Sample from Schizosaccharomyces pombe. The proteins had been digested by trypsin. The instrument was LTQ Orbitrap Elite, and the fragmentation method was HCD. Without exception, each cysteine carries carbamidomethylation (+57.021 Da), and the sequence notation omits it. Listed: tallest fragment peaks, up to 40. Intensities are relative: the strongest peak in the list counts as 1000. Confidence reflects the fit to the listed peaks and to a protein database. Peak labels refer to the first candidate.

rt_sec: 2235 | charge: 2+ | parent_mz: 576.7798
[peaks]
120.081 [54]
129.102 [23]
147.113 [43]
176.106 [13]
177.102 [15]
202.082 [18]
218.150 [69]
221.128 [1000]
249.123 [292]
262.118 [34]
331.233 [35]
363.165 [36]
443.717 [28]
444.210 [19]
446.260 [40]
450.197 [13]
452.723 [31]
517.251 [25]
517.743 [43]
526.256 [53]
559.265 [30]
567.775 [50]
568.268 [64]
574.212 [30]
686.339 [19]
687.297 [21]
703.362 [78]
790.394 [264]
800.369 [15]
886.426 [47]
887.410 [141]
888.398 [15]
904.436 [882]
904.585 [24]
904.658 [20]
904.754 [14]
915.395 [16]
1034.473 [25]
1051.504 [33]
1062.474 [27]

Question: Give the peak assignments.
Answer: [(120.081, "imm F"), (129.102, "y(1)-H2O"), (147.113, "y(1)"), (202.082, "int. NS"), (218.150, "y(2)"), (221.128, "a(2)"), (249.123, "b(2)"), (262.118, "int. FN"), (331.233, "y(3)"), (363.165, "b(3)"), (443.717, "y(8)-H2O++"), (444.210, "y(8)-NH3++"), (446.260, "y(4)"), (450.197, "b(4)"), (452.723, "y(8)++"), (517.251, "y(9)-H2O++"), (517.743, "y(9)-NH3++"), (526.256, "y(9)++"), (567.775, "p-H2O++"), (568.268, "p-NH3++"), (686.339, "y(6)-NH3"), (703.362, "y(6)"), (790.394, "y(7)"), (886.426, "y(8)-H2O"), (887.410, "y(8)-NH3"), (904.436, "y(8)"), (1034.473, "y(9)-NH3"), (1051.504, "y(9)")]

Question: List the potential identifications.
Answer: TFNSQEDIAK 0.99